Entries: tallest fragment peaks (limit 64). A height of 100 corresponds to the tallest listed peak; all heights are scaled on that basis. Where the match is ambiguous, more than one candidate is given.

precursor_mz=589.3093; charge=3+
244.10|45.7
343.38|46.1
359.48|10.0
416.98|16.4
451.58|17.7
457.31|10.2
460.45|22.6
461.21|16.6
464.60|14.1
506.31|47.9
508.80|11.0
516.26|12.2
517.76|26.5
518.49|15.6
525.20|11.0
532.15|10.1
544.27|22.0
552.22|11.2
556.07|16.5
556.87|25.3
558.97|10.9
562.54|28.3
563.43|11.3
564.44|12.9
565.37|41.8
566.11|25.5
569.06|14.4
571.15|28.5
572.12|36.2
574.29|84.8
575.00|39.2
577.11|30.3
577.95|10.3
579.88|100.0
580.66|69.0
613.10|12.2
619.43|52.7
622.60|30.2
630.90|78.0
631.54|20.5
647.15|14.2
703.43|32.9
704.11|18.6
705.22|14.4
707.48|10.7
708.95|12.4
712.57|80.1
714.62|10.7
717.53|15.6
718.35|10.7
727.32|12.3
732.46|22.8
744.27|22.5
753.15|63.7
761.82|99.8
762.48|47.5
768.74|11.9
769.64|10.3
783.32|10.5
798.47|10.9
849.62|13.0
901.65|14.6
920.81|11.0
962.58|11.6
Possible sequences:
  LRDNFADSDLLYVPK: 99%
Mods: none
Error: +0.8 ppm
Bond coverage: 8 of 14
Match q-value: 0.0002
Observed mass: 1764.906 Da
Order not shown by the fragments: L1-A6, P14-K15
Peak annotations:
- b_13++, 761.82
- b_10++, 574.29
- b_12++, 712.57
- b_11++, 630.90
- y_5+, 619.43
- y_4+, 506.31
- y_3+, 343.38
- y_2+, 244.10
- b_10-H2O++, 565.37
- b_12-H2O++, 703.43
- b_9++, 517.76
- y_6+, 732.46
- b_8++, 460.45
- b_7++, 416.98
- y_9++, 525.20

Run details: Organisms in this study: Bathymodiolus thermophilus and Bathymodiolus azoricus. The proteins were cleaved with trypsin. Low-resolution MS/MS; allow 0.5 m/z on fragment masses.